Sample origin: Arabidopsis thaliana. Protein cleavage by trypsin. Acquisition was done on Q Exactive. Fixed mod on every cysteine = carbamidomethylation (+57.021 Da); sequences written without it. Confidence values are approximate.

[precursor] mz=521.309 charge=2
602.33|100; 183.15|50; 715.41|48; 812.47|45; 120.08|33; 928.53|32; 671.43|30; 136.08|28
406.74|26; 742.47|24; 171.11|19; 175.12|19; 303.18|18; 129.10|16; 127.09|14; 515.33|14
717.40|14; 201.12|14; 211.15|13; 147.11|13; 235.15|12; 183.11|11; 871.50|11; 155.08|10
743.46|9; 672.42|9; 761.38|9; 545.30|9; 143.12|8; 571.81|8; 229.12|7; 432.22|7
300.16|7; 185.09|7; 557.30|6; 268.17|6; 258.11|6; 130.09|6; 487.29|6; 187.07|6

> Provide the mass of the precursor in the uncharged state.
From (m/z − 1.00728) × 2 we get 1040.603 Da.

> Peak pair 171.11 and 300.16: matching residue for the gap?
The difference is 129.05, which corresponds to glutamate (E), residue mass 129.04.

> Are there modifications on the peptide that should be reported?
Negative.

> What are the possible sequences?
LGEAGVNLLR - 99%

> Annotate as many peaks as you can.
m/z 928.53: y(9)
m/z 671.43: y(6)
m/z 171.11: b(2)
m/z 175.12: y(1)
m/z 515.33: y(4)
m/z 871.50: y(8)
m/z 143.12: a(2)
m/z 300.16: b(3)

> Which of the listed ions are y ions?
y1, y4, y6, y8 and y9.

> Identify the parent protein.
D-3-phosphoglycerate dehydrogenase 2, chloroplastic (PGDH2, O04130), residues 91 to 100.

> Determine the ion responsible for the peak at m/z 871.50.
The peak at m/z 871.50 is the ion y(8), which here means the last 8 residues (EAGVNLLR), charge 1+.

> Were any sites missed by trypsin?
It has none.